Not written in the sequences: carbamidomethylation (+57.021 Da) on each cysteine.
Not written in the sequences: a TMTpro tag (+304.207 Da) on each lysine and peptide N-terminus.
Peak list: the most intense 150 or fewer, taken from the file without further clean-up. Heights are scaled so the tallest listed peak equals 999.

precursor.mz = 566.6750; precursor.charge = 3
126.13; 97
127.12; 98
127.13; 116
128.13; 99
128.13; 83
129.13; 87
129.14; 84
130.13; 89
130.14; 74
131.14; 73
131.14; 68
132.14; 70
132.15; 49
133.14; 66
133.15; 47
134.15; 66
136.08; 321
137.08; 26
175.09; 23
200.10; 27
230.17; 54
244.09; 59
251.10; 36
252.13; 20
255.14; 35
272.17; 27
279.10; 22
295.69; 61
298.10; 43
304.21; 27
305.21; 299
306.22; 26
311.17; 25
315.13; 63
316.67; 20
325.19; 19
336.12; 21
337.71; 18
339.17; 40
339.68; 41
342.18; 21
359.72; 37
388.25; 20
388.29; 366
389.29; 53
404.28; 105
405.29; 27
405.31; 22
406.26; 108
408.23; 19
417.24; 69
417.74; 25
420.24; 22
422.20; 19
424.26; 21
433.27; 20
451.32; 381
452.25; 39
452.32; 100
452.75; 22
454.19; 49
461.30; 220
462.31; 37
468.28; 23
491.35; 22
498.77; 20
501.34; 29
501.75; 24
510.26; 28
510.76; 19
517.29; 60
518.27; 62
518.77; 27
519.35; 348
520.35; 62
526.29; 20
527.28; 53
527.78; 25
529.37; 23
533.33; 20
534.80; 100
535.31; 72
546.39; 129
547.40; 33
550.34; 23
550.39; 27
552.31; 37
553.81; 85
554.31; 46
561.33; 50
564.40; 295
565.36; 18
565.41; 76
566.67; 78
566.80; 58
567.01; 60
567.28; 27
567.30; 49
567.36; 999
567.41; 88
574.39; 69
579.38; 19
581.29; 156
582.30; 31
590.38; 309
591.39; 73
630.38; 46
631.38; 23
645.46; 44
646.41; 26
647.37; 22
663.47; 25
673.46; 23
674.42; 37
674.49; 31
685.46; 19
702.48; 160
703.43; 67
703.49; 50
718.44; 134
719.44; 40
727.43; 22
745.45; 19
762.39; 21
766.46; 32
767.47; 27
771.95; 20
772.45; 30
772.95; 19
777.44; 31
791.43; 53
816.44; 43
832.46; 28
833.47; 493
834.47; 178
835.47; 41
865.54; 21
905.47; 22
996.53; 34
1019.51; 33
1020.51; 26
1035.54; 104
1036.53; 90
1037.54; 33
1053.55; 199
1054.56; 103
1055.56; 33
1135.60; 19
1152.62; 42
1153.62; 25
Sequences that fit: unassigned
Neutral mass: 1697.003 Da

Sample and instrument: Sample source (organism): Homo sapiens. Sample conditions: strain: GSC456; material: glioblastoma stem cells; health: glioblastoma; fraction: 04. Enzyme: trypsin. Spectra were recorded on Orbitrap Fusion Lumos using HCD fragmentation.